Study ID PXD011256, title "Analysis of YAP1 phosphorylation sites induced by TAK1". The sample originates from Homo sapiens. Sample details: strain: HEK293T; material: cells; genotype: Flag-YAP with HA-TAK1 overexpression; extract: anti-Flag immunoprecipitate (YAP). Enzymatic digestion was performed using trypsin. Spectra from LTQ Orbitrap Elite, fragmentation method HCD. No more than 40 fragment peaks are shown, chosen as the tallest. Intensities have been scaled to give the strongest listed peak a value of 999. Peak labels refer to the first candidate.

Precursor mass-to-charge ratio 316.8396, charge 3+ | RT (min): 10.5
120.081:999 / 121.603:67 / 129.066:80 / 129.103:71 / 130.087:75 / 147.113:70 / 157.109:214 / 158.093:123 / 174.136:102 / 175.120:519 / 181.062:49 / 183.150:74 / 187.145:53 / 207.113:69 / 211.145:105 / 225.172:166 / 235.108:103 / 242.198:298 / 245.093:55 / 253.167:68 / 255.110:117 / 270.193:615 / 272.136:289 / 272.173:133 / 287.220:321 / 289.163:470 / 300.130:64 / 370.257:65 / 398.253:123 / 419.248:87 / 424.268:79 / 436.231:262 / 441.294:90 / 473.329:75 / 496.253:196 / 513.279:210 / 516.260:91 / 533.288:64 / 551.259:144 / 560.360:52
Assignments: y1+ +R = 175.120 | y2+ +N = 289.163 | y3+ +F = 436.231 | y4+ +D = 551.259 | b2+ +RL = 270.193 | b3+ +Q = 398.253 | b4+ +D = 513.279 | y1-H2O+ = 157.109 | y1-NH3+ = 158.093 | y2-NH3+ = 272.136 | b2-NH3+ = 253.167 | b4-NH3+ = 496.253 | a2+ = 242.198 | a3+ = 370.257 | imm F = 120.081
Interpretation: RLQDFNR, almost certain
Modified residues: none
Precursor mass error: +3.4 ppm
Explained intensity: 67%
Bond coverage: 5 of 6
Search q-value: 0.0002
Protein's organism: Homo sapiens
Order not fixed by the main ion series: R1-L2